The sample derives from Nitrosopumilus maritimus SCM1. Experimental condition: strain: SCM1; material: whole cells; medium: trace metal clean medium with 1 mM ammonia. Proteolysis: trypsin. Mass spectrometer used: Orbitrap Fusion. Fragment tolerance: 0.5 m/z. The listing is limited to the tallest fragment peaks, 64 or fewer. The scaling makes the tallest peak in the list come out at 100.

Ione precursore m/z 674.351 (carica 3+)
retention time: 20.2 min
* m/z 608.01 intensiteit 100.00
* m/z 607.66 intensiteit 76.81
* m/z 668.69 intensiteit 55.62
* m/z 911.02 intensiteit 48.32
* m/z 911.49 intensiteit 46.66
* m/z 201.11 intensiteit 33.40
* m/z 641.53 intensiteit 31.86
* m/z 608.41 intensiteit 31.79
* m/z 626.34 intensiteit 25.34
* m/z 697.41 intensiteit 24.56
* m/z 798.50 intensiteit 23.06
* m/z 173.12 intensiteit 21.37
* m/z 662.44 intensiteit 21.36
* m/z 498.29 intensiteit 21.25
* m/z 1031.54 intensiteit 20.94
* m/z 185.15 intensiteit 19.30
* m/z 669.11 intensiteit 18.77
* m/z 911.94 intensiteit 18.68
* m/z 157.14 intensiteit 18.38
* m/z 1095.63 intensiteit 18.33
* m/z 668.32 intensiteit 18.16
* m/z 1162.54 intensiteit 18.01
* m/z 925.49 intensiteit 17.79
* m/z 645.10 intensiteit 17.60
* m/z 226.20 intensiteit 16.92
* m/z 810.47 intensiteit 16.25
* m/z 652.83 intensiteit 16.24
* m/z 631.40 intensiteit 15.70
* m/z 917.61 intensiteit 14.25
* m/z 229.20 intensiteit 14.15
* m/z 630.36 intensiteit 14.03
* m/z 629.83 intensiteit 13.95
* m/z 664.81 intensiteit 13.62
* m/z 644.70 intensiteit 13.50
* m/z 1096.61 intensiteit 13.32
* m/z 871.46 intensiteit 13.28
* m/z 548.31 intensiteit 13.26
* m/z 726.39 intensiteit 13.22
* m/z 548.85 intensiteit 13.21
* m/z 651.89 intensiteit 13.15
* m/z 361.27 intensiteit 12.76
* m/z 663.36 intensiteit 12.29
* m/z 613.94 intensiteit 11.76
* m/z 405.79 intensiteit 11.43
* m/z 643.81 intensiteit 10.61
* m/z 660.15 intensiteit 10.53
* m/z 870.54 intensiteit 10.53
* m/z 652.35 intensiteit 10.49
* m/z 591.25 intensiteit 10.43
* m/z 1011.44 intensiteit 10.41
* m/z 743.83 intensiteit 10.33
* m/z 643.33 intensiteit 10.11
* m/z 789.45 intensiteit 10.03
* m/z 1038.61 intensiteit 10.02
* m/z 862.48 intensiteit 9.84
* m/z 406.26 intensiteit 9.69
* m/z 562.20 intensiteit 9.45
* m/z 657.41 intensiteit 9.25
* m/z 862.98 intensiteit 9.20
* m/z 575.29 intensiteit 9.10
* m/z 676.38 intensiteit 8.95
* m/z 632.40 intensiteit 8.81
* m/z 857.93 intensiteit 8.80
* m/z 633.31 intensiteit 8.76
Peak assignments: 608.01: y16^3 | 668.69: parent-H2O^3 | 911.02: y16^2 | 201.11: b2 | 641.53: y17^3 | 626.34: y5 | 697.41: y6 | 798.50: y14^2 | 173.12: a2 | 498.29: y4 | 157.14: y1-H2O | 1095.63: y10 | 925.49: y8 | 810.47: y7 | 548.31: y10^2 | 361.27: y3 | 405.79: y7^2 | 1038.61: y9 | 862.48: y15^2
Ranked matches:
- VTPKEEEIGLDLAQHGER | 99%
Theoretical neutral mass: 2020.0225 Da | Share of listed intensity explained: 42% | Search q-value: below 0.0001 | Measured neutral mass: 2020.031 Da | Order taken from the database: E5-I8, G16-R18